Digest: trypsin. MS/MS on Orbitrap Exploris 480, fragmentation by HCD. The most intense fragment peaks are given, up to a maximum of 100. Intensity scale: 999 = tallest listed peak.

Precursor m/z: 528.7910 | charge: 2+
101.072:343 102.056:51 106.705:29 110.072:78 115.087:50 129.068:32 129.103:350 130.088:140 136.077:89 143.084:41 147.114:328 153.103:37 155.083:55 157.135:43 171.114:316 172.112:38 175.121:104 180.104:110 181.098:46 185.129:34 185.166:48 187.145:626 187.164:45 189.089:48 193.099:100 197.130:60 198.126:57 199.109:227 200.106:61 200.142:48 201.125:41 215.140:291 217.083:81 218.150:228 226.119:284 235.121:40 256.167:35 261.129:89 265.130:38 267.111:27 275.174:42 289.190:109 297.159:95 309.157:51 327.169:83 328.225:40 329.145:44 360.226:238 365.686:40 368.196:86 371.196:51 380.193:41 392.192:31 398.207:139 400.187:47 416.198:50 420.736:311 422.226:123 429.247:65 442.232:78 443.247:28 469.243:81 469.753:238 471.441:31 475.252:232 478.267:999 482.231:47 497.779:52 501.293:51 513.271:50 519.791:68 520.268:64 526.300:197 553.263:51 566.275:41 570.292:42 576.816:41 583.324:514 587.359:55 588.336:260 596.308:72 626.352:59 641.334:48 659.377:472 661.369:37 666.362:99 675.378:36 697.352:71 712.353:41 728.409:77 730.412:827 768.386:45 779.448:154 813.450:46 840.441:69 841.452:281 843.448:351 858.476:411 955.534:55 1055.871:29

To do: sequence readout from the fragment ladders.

Since the precursor at m/z 528.7910 has charge 2+, its neutral mass is 1055.567 Da.

For the y series, read from the C-terminus and start from water plus a proton (19.018):
y1 147.114: +128.096 = K
y2 218.150: +71.036 = A
y3 289.190: +71.040 = A
y4 360.226: +71.036 = A
y5 475.252: +115.026 = D
y6 588.336: +113.084 = L/I
y7 659.377: +71.041 = A
y8 730.412: +71.035 = A
y9 858.476: +128.064 = Q
y10 955.534: +97.058 = P
From: last y ion; to: whole peptide (MH+); difference: 101.04 = T

b ladder as read from the N-terminus, with a proton (1.007) as the base:
b2 199.109: +198.102 = maybe P + T; order not shown
b3 327.169: +128.060 = Q
b4 398.207: +71.038 = A
b5 469.243: +71.036 = A
b7 697.352: +228.109 = maybe D + L/I, or E + V, or M + P; order not shown
b8 768.386: +71.034 = A
MH+ minus water minus the last b ion: 270.18 = a gap, not read here

Assigned peptide TPQAALDAAAK, theoretical mass 1055.561 Da. Note that the steps do not separate L from I.

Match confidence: almost certain, 99%
Annotation:
147.11,y1 +K
218.15,y2 +A
289.19,y3 +A
360.23,y4 +A
475.25,y5 +D
588.34,y6 +L
659.38,y7 +A
730.41,y8 +A
858.48,y9 +Q
955.53,y10 +P
478.27,y10^2+
199.11,b2 +TP
327.17,b3 +Q
398.21,b4 +A
469.24,b5 +A
697.35,b7 +LD
768.39,b8 +A
129.10,y1-H2O
130.09,y1-NH3
200.14,y2-H2O
201.13,y2-NH3
841.45,y9-NH3
420.74,y9-H2O^2+
469.75,y10-NH3^2+
181.10,b2-H2O
309.16,b3-H2O
380.19,b4-H2O
171.11,a2
519.79,precursor-H2O^2+
520.27,precursor-NH3^2+
115.09,internal AA-CO
143.08,internal AA
157.14,internal AL-CO
185.13,internal AL
198.13,internal PQ-CO
200.11,internal QA
226.12,internal PQ
256.17,internal AAL
297.16,internal PQA
329.15,internal DAAA
368.20,internal PQAA
371.20,internal AALD
596.31,internal PQAALD
101.07,Q immonium